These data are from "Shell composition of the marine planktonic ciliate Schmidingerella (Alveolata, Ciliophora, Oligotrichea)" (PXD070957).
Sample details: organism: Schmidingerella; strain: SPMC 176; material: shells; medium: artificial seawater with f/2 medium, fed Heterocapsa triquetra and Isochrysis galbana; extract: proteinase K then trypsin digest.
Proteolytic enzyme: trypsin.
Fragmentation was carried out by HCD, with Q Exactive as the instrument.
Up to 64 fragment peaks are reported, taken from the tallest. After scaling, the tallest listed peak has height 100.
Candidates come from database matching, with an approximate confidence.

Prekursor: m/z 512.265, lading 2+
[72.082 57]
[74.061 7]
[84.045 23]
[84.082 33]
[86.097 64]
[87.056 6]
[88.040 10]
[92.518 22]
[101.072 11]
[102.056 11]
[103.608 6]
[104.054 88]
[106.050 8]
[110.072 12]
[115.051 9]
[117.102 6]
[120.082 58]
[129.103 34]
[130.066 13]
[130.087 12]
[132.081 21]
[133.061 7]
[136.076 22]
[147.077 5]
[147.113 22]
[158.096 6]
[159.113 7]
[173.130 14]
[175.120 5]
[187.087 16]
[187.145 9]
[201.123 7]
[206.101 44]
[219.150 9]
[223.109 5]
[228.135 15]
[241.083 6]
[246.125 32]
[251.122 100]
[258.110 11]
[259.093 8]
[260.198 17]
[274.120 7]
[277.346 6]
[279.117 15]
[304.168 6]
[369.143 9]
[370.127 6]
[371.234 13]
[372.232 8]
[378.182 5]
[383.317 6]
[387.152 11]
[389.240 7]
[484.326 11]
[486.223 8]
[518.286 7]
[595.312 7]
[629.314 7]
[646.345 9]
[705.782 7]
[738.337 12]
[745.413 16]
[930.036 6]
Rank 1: MFVQEELK, probability 99%
Mods: none | Calculated mass: 1022.5107 Da | Share of listed intensity explained: 64% | Bond coverage: 6 of 7 | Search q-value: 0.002 | Specificity: one end was not made by the enzyme
Marked peaks:
imm(V) 72.082
imm(E-18) 84.045
imm(K-17) 84.082
imm(L/I) 86.097
imm(Q) 101.072
imm(E) 102.056
imm(M) 104.054
imm(F) 120.082
y1-18 129.103
y1-17 130.087
y1 147.113
int VQ 228.135
int EE-18 241.083
a2 251.122
int QE 258.110
int EE 259.093
y2 260.198
b2 279.117
int QEE-18 369.143
y3-18 371.234
b3 378.182
int QEE 387.152
y3 389.240
int VQEE 486.223
y4 518.286
y5-17 629.314
y5 646.345
y6 745.413